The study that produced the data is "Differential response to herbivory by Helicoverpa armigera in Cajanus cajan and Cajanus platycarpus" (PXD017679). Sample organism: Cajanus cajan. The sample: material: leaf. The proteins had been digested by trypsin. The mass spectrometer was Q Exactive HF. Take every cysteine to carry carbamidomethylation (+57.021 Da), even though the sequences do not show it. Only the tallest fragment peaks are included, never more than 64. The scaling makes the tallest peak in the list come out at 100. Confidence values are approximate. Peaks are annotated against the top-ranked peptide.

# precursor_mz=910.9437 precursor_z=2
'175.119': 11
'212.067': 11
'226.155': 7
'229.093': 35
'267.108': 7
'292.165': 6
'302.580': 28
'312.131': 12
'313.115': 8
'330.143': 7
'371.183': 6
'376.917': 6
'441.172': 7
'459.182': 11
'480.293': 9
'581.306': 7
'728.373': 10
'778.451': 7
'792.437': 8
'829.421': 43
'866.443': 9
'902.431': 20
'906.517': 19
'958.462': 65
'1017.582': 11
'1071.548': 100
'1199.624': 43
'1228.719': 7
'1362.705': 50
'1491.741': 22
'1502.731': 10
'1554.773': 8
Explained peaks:
y1	175.119
y5	581.306
y6	728.373
y7	829.421
y8	958.462
y9	1071.548
y11	1362.705
y12	1491.741
b2	229.093
b3	330.143
b4	459.182
b2-NH3	212.067
b3-H2O	312.131
b3-NH3	313.115
b4-H2O	441.172
parent-NH3++	902.431
int. YK	292.165
Top hit: NNTEYKLETFSGVYR
Reliability: 99%
Not ruled out: none
PTMs: none; Monoisotopic mass: 1819.8741 Da; Mass error: -0.7 ppm; Explained intensity: 70%; Cleavages seen: 9 of 14; Neutral mass: 1819.873 Da